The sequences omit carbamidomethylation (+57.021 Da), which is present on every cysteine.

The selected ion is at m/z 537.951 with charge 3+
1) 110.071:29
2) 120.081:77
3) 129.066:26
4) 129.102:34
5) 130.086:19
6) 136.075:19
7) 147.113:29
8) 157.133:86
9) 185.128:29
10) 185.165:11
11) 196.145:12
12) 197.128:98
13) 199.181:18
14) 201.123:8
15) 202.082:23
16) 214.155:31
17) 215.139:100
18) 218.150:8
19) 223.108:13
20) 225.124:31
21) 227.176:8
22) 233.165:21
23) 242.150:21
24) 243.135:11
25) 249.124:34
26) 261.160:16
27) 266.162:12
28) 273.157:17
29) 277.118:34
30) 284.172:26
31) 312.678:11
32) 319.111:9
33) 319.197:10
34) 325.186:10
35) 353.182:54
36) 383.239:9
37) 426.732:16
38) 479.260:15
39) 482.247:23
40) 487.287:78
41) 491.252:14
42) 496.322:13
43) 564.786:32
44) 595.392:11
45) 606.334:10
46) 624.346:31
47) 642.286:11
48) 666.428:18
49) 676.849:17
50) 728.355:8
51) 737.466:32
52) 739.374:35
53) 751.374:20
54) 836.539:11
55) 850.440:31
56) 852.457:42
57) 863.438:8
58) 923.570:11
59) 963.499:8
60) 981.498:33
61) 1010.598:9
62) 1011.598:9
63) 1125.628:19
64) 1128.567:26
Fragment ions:
mz,ion
147.113,y1 +K
218.150,y2 +A
319.197,y3 +T
487.287,y5 +PA
624.346,y6 +H
312.678,y6++
739.374,y7 +D
852.457,y8 +I
426.732,y8++
981.498,y9 +E
491.252,y9++
1128.567,y10 +F
564.786,y10++
243.135,b2 +EI
129.102,y1-H2O
130.086,y1-NH3
201.123,y2-NH3
606.334,y6-H2O
482.247,y9-H2O++
676.849,y12-NH3++
225.124,b2-H2O
353.182,b3-H2O
215.139,a2
214.155,int(IQ-CO)
233.165,int(IF-CO)
242.150,int(IQ)
249.124,int(FE-CO)
261.160,int(IF)
277.118,int(FE)
110.071,immonium H
120.081,immonium F
Possible identities:
1. EIQIFEIDHPATAK	confident
Modifications: none; Calculated mass: 1610.8304 Da; Bond coverage: 10 of 13; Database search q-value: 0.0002; Neutral mass: 1610.831 Da

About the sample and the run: Digestion: trypsin. Instrument = Orbitrap Exploris 480; fragmentation = HCD.